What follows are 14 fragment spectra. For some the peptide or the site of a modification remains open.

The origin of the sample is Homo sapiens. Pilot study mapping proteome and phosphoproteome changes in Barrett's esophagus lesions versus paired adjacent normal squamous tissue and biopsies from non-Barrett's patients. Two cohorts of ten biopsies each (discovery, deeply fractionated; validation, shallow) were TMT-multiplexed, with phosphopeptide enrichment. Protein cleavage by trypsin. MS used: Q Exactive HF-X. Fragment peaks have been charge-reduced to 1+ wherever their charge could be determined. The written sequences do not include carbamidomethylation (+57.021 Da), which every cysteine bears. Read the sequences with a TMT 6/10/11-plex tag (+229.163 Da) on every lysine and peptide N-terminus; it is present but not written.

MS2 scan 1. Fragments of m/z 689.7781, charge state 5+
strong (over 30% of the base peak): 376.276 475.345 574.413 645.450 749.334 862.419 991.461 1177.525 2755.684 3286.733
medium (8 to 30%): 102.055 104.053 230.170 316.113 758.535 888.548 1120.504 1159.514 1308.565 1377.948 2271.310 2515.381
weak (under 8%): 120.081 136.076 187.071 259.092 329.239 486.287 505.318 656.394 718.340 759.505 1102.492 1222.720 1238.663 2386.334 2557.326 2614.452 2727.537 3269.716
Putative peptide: NMQDLVEDFKNKYEDEINKR (highly likely)
Interpreted peaks: 102.055 imm E, 104.053 imm M, 120.081 imm F, 136.076 imm Y, 230.170 whole tag, 718.340 b4+, 759.505 y4+, 888.548 y5+, 2271.310 y12+, 2386.334 y13+, 2515.381 y14+, 2557.326 b15+, 2614.452 y15+, 2727.537 y16+

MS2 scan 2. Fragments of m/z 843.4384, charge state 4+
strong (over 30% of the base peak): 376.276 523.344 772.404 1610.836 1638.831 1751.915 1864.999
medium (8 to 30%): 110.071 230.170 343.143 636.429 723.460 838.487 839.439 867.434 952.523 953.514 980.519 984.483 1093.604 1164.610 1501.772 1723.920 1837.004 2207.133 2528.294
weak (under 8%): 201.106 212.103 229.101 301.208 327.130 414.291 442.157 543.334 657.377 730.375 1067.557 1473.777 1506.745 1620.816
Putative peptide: ALENDPDCKHLIPMNPNDDSLFK (almost certain)
Interpreted peaks: 110.071 imm H, 201.106 internal PM-CO, 212.103 internal NP, 229.101 internal PM, 230.170 whole tag, 301.208 b1+, 327.130 internal NDP, 343.143 internal PMN, 376.276 y1+, 414.291 b2+, 442.157 internal NDPD, 523.344 y2+, 543.334 b3+, 636.429 y3+, 657.377 b4+, 723.460 y4+, 730.375 internal PDCK, 772.404 b5+, 838.487 y5+, 867.434 internal PDCKH, 953.514 y6+, 980.519 internal PDCKHL, 984.483 b7+, 1067.557 y7+, 1164.610 y8+, 1473.777 a9+, 1501.772 b9+, 1506.745 y11+, 1610.836 a10+, 1620.816 b10-H2O+, 1638.831 b10+, 1723.920 a11+, 1751.915 b11+, 1837.004 a12+, 1864.999 b12+, 2207.133 b15+

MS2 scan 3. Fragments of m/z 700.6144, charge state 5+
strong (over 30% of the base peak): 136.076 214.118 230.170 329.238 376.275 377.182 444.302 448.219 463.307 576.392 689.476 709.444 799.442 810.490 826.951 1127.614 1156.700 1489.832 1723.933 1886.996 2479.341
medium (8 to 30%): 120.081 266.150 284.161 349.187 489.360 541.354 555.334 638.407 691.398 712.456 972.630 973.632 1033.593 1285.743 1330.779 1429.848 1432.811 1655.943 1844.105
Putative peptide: VPEPGYTKVPEPGSIKVPDQGFIK (highly likely)
Interpreted peaks: 120.081 imm F, 136.076 imm Y, 230.170 whole tag, 329.238 b1+, 376.275 y1+, 489.360 y2+, 555.334 b3+, 691.398 b5-H2O+, 712.456 internal PGSIK, 1033.593 y7+, 1330.779 b8+, 1429.848 b9+, 1655.943 b11+, 1844.105 y13+

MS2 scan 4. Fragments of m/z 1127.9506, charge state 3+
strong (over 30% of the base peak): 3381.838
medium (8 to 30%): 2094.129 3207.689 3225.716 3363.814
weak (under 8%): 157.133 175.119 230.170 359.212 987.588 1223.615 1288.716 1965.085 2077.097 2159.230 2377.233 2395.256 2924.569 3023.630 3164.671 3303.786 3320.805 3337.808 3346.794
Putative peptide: EVGKDVSDEKLRDYIWNTLNSGR (highly likely)
Interpreted peaks: 175.119 y1+, 230.170 whole tag, 359.212 b1+, 987.588 b5+, 1223.615 y10+, 1288.716 b8+, 1965.085 y14+, 2077.097 y15-NH3+, 2094.129 y15+, 2159.230 b13+, 2377.233 y18-H2O+, 2395.256 y18+, 2924.569 y21+, 3023.630 y22+, 3381.838 parent+

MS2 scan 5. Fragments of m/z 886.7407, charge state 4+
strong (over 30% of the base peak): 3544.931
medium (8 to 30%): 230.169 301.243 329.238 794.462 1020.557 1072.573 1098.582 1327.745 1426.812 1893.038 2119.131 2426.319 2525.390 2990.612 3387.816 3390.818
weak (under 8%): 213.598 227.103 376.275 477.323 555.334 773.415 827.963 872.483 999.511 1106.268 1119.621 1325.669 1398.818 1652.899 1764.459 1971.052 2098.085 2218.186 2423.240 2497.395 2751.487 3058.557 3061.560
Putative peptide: VPEPGCTKVPEPGCTKVPEPGYTK (highly likely)
Interpreted peaks: 230.169 whole tag, 301.243 a1+, 329.238 b1+, 376.275 y1+, 477.323 y2+, 555.334 b3+, 773.415 internal PGCTK, 794.462 y5+, 872.483 internal PGCTKV, 1020.557 y7+, 1072.573 y23+++, 1119.621 y8+, 1327.745 b8+, 1398.818 a9+, 1426.812 b9+, 1652.899 b11+

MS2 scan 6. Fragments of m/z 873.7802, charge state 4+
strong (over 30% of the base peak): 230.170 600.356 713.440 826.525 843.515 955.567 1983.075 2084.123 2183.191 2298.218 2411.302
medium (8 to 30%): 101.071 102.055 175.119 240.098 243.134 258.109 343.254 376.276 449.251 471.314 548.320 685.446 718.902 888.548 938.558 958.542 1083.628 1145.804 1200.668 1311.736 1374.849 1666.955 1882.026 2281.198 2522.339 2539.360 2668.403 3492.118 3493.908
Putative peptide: ATFYLLIGNANAAKPDLDKVISLK (about even)
Interpreted peaks: 230.170 whole tag, 376.276 y1+, 938.558 b6+, 1145.804 y6+, 3492.118 parent+

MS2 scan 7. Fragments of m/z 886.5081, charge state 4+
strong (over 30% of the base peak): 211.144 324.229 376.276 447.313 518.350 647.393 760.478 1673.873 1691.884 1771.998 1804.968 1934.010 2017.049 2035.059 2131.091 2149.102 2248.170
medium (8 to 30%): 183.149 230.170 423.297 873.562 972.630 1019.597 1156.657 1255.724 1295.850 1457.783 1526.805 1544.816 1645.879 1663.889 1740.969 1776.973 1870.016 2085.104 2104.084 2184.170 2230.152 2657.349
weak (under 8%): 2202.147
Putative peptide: KAVM[Oxidation]DHVSDSFLETNVPLLVLIEAAK (almost certain)
Interpreted peaks: 183.149 internal PL-CO, 211.144 internal PL, 230.170 whole tag, 324.229 internal PLL, 376.276 y1+, 423.297 internal VPLL, 447.313 y2+, 518.350 y3+, 647.393 y4+, 760.478 y5+, 873.562 y6+, 972.630 y7+, 1019.597 b5+, 1156.657 b6+, 1255.724 b7+, 1295.850 y10+, 1457.783 b9+, 1526.805 b10-H2O+, 1544.816 b10+, 1663.889 a11+, 1673.873 b11-H2O+, 1691.884 b11+, 1740.969 b12-CH4SO+, 1776.973 a12+, 1804.968 b12+, 1870.016 b13-CH4SO+, 1934.010 b13+, 2017.049 b14-H2O+, 2035.059 b14+, 2085.104 b15-CH4SO+, 2131.091 b15-H2O+, 2149.102 b15+, 2184.170 b16-CH4SO+, 2230.152 b16-H2O+, 2248.170 b16+

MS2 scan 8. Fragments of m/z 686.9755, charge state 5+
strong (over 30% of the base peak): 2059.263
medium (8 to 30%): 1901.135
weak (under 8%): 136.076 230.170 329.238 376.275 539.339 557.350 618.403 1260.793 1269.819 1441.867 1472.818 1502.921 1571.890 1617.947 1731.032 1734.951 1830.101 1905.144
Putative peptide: APTIEQMKDVYIVQDLMETDLYK (about even)
Interpreted peaks: 136.076 imm Y, 230.170 whole tag, 376.275 y1+, 539.339 y2+, 1472.818 b9+, 1571.890 b10+, 1734.951 b11+

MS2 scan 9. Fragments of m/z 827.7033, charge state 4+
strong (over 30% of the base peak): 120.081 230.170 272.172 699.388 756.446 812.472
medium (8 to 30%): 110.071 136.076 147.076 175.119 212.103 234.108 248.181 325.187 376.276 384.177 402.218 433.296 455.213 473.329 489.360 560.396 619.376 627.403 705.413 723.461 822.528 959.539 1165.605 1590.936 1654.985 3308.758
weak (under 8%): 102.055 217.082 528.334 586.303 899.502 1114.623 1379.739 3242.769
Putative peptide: GDPSLLFVNAGM[Oxidation]NQFKPIFLGTVDPR (highly likely)
Interpreted peaks: 120.081 imm F, 175.119 y1+, 230.170 whole tag, 272.172 y2+, 402.218 b2+, 586.303 b4+, 699.388 b5+, 812.472 b6+, 959.539 b7+, 1114.623 y10+

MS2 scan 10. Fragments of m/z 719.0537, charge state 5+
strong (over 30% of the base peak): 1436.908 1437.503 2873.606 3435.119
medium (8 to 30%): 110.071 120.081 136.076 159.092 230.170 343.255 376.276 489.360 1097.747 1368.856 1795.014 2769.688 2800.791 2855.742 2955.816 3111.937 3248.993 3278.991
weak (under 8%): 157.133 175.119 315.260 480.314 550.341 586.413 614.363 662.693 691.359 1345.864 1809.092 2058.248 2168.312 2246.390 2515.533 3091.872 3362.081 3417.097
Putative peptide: IHPVDKLTIQGLKDFTPGKPLK (highly likely)
Interpreted peaks: 110.071 imm H, 120.081 imm F, 230.170 whole tag, 315.260 a1+, 343.255 b1+, 376.276 y1+, 480.314 b2+, 489.360 y2+, 586.413 y3+, 1097.747 y6+, 1345.864 y8+, 2246.390 b14+, 2800.791 y17+, 3111.937 y20+, 3248.993 y21+

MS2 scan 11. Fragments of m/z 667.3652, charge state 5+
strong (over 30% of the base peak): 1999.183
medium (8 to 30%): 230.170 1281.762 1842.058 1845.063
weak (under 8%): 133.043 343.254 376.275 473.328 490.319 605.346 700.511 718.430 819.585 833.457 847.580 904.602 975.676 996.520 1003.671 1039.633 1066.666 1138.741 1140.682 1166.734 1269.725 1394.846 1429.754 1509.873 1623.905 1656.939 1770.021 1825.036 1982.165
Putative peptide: YKAAFTECCQAADKAACLLPK (highly likely)
Interpreted peaks: 133.043 imm C(cam), 230.170 whole tag, 376.275 y1+, 473.328 y2+, 1039.633 b5+, 1140.682 b6+, 1269.725 b7+, 1429.754 b8+

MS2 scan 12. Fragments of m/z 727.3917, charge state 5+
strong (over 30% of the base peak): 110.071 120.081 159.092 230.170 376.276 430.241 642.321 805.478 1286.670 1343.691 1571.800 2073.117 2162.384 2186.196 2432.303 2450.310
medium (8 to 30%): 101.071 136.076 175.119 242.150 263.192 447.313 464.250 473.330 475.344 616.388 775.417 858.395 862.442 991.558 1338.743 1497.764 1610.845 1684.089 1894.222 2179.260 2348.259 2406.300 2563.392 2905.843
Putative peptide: NRPTSISWDGLDSGKLYTLVLTDPDAPSR (highly likely)
Interpreted peaks: 136.076 imm Y, 159.092 imm W, 175.119 y1+, 230.170 whole tag, 242.150 b2-NH3++, 430.241 y4+, 642.321 y6+, 858.395 y8+, 1286.670 b9+, 1343.691 b10+, 1571.800 b12+, 2073.117 b15+, 2186.196 b16+, 2432.303 b18-H2O+, 2450.310 b18+, 2563.392 b19+

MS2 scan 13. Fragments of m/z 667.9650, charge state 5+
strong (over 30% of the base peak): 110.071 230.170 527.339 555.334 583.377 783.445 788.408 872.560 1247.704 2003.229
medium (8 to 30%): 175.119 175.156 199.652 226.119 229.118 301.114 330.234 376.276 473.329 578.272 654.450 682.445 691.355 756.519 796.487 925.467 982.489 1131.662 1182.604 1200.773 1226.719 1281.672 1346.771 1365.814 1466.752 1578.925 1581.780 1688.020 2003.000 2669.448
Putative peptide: M[Oxidation]LEIDPQKVNINGGAVSLGHPIGMSGAR (highly likely)
Interpreted peaks: 110.071 imm H, 175.119 y1+, 230.170 whole tag, 555.334 b3-CH4SO+, 578.272 y6+, 583.377 internal PQK, 682.445 internal PQKV, 691.355 y7+, 783.445 b5-CH4SO+, 788.408 y8+, 796.487 internal PQKVN, 925.467 y9+, 982.489 y10+, 1182.604 y12+, 1281.672 y13+, 1365.814 b8-CH4SO+, 1466.752 y16+, 1578.925 b10-CH4SO+

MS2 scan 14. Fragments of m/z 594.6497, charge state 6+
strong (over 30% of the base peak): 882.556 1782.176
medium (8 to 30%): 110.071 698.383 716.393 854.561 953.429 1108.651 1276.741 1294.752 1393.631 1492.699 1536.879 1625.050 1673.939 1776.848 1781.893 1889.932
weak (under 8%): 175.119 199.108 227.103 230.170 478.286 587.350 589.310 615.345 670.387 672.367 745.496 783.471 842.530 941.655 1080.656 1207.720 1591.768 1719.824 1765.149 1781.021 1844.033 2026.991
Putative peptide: AKSHPEVSIEHLGQVVQCSREEGLVCR (almost certain)
Interpreted peaks: 110.071 imm H, 175.119 y1+, 199.108 internal PE-CO, 227.103 internal PE, 230.170 whole tag, 745.496 b3+, 854.561 a4+, 882.556 b4+, 1080.656 a6+, 1108.651 b6+, 1207.720 b7+, 1276.741 b8-H2O+, 1294.752 b8+, 1393.631 y11+, 1492.699 y12+, 1536.879 b10+, 1591.768 y13+, 1673.939 b11+, 1719.824 y14+, 1776.848 y15+, 1844.033 b13+, 1889.932 y16+, 2026.991 y17+